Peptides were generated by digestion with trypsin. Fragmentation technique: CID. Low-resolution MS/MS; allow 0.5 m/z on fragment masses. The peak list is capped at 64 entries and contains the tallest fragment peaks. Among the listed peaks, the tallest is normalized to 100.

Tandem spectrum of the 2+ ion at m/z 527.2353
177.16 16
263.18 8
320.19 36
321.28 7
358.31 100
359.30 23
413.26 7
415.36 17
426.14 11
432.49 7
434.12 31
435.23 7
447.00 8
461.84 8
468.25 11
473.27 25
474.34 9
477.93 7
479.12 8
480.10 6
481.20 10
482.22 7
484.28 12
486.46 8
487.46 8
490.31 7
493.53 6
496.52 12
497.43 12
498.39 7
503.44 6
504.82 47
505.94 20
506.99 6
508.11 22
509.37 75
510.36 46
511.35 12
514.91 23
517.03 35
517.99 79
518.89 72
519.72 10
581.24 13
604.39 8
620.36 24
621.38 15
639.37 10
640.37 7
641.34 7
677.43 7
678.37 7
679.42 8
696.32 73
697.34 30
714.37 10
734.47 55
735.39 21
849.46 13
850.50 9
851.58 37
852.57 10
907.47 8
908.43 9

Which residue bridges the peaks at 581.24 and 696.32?
A gap of 115.08 fits aspartate (D), residue mass 115.03.

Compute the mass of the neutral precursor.
Taking the proton mass 1.00728 off the m/z and then multiplying by 2 gives 1052.456 Da.

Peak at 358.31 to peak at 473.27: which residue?
The gap equals 114.96 and corresponds to aspartate (D), which has a residue mass of 115.03.

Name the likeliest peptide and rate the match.
(cam)-FDNFDPNK, probability 0.85 or anything else, probability 0.15

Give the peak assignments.
177.16 is a1, 320.19 is b2, 358.31 is y3, 359.30 is y3 M+1, 434.12 is b3, 435.23 is b3 M+1, 473.27 is y4, 474.34 is y4 M+1, 517.99 is parent-H2O++, 581.24 is b4, 620.36 is y5, 678.37 is b5-H2O, 696.32 is b5, 697.34 is b5 M+1, 734.47 is y6, 735.39 is y6 M+1, 849.46 is y7, 850.50 is y7 M+1, 907.47 is b7

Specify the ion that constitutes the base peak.
Assignment for m/z 358.31: y3, i.e. the last 3 residues (PNK), charge 1+.